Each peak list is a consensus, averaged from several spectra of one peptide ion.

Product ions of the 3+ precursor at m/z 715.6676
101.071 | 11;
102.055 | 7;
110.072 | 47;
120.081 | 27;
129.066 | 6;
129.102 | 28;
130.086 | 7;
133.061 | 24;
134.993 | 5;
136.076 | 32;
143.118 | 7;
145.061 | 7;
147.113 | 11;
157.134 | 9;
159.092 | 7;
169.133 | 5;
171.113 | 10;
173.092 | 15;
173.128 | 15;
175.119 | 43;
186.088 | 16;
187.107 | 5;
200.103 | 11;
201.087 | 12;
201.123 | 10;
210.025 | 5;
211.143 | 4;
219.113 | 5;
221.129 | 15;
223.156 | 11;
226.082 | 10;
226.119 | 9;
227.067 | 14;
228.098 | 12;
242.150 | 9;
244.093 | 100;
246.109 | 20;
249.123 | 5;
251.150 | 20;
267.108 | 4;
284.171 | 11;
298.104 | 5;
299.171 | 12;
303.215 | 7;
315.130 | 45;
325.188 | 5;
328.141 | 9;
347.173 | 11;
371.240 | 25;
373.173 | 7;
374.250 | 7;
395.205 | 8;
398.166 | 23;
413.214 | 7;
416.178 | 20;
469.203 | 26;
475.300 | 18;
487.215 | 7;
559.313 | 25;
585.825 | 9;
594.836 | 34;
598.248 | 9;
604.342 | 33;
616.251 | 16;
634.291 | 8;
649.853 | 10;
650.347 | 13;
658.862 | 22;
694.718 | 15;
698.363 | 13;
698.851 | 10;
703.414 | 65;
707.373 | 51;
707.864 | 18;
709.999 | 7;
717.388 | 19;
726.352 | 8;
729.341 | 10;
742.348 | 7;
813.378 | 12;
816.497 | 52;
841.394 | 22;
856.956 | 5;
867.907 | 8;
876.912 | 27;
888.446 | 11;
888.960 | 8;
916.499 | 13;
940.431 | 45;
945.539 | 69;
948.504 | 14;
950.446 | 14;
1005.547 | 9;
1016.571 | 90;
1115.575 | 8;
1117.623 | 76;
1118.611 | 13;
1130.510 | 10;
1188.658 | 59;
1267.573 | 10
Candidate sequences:
- SGTFATEAIHW(kyn)PESVDEHK	0.99
Elemental formula: C94H137N25O33
Theoretical neutral mass: 2143.9811 Da
Explained intensity: 19%
Bonds covered: 11 of 18
Peaks accounted for: immonium E = 102.06, immonium H = 110.07, immonium F = 120.08, y1-H2O = 129.10, y1-NH3 = 130.09, b2 = 145.06, y1 = 147.11, immonium W = 159.09, b3-H2O = 228.10, b3 = 246.11, y2 = 284.17, y3-H2O = 395.21, y3 = 413.21, y10++ = 634.29, parent-NH3+++ = 710.00, y12++ = 726.35, y14++ = 841.39, y15-H2O++ = 867.91, y15++ = 876.91, y8 = 940.43, y16++ = 950.45, y9 = 1130.51, y10 = 1267.57

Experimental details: Species of origin: Escherichia coli. Fragmented by HCD.